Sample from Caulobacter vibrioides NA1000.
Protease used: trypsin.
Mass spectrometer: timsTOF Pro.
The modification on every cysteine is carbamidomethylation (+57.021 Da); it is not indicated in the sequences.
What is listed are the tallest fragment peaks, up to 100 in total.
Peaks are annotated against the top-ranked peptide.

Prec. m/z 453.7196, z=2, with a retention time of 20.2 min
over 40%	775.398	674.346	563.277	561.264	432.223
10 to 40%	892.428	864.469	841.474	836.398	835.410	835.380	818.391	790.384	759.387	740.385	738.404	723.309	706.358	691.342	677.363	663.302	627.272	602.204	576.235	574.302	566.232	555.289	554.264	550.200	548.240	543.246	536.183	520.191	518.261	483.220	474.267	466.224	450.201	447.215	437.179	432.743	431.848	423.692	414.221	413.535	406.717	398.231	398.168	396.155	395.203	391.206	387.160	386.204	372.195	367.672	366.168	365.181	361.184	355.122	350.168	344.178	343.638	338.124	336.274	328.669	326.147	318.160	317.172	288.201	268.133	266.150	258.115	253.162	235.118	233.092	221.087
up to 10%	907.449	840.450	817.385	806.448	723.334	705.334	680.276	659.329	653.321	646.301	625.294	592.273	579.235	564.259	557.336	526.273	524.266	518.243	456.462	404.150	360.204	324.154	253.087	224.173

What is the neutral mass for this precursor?
With 1.00728 as the proton mass, (m/z − 1.00728) × 2 = 905.425 Da.

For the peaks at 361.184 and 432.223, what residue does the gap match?
The distance between the peaks is 71.039, which fits the residue mass of alanine (A), 71.037.

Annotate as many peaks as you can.
y4 432.22
y5 561.26
y6 674.35
y7 775.40
y5-H2O 543.25
y3 361.18
y6-H2O++ 328.67
b2 233.09

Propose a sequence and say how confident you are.
MTLEAGER
How sure: 99%